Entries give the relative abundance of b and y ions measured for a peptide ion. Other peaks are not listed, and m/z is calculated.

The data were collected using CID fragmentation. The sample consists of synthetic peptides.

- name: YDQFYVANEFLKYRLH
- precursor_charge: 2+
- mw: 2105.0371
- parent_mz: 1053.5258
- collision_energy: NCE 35
m/z	relative abundance	label
1950.975	9	b15
1942.981	1	y15
1837.891	6	b14
1827.954	1	y14
1699.896	5	y13
1681.790	14	b13
1552.827	24	y12
1518.726	4	b12
1390.631	32	b11
1389.764	56	y11
1290.695	100	y10
1277.547	6	b10
1219.658	49	y9
1130.479	9	b9
1105.615	21	y8
1001.436	4	b8
976.573	69	y7
975.991	33	b15++
971.994	10	y15++
919.449	63	b14++
914.481	84	y14++
887.393	6	b7
850.451	17	y13++
829.504	27	y6
816.356	9	b6
776.917	14	y12++
759.867	1	b12++
717.288	18	b5
716.420	40	y5
695.385	4	y11++
645.851	3	y10++
610.333	1	y9++
588.325	38	y4
554.225	10	b4
553.311	1	y8++
425.262	15	y3
407.156	7	b3

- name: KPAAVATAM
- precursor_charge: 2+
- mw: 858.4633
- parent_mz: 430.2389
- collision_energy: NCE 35
m/z	relative abundance	label
731.376	2	y8
710.420	100	b8
639.382	55	b7
634.323	6	y7
563.286	42	y6
538.335	21	b6
492.249	9	y5
467.298	47	b5
393.180	41	y4
368.229	14	b4
355.713	25	b8++
322.143	13	y3
320.195	4	b7++
297.192	7	b3
269.671	1	b6++
234.152	1	b5++
226.155	10	b2
221.095	29	y2
150.058	43	y1

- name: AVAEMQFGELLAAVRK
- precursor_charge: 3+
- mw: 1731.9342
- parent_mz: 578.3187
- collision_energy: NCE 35
m/z	relative abundance	label
1430.735	1	b14
1260.629	1	b12
1189.592	1	b11
1103.657	1	y10
1076.508	1	b10
963.424	1	b9
956.589	1	y9
899.567	1	y8
834.381	1	b8
831.456	1	y15++
793.922	1	b15++
781.922	100	y14++
777.360	1	b7
770.525	1	y7
746.403	7	y13++
681.882	6	y12++
657.441	1	y6
630.292	1	b6
616.362	4	y11++
552.332	2	y10++
544.357	1	y5
502.233	1	b5
478.798	1	y9++
473.319	1	y4
450.287	1	y8++
402.282	1	y3
385.766	1	y7++
371.193	1	b4
329.224	1	y6++
303.214	1	y2
242.150	1	b3
237.163	1	y4++
171.113	2	b2